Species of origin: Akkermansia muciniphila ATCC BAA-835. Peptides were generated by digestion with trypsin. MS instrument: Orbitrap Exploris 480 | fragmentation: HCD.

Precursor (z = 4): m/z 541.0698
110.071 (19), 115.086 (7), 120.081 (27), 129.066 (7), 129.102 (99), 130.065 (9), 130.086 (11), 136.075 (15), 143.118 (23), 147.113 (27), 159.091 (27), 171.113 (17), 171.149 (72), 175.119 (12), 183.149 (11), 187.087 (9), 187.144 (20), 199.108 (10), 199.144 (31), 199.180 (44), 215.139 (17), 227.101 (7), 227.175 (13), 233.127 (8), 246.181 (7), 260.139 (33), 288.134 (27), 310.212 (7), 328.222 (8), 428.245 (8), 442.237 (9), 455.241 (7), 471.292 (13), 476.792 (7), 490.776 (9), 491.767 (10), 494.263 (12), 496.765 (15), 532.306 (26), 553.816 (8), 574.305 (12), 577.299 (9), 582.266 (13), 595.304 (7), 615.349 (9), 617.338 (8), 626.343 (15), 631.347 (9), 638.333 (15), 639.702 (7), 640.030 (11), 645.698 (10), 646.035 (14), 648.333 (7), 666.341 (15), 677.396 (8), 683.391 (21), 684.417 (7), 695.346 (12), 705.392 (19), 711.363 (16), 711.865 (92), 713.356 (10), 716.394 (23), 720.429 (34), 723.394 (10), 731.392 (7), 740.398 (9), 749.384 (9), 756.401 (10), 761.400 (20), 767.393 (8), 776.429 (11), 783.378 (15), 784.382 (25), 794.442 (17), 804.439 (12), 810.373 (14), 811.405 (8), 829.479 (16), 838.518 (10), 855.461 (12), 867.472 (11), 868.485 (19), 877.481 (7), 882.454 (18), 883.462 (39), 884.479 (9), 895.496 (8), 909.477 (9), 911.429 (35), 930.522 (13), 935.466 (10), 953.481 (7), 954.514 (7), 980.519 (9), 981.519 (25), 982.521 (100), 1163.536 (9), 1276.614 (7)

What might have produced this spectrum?
LLTLLKDLPSHTLTGSPQVK - high

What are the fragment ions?
y1 (147.113); y2 (246.181); y4 (471.292); y6 (615.349); y7 (716.394); y8 (829.479); y9 (930.522); y12(2+) (626.343); y14(2+) (740.398); y15(2+) (804.439); y18(3+) (645.698); y19(3+) (683.391); b2 (227.175); b3 (328.222); y1-H2O (129.102); y1-NH3 (130.086); y12-H2O(2+) (617.338); y14-H2O(2+) (731.392); b3-H2O (310.212); a2 (199.180); immonium H (110.071); y18(3+)+i (646.035)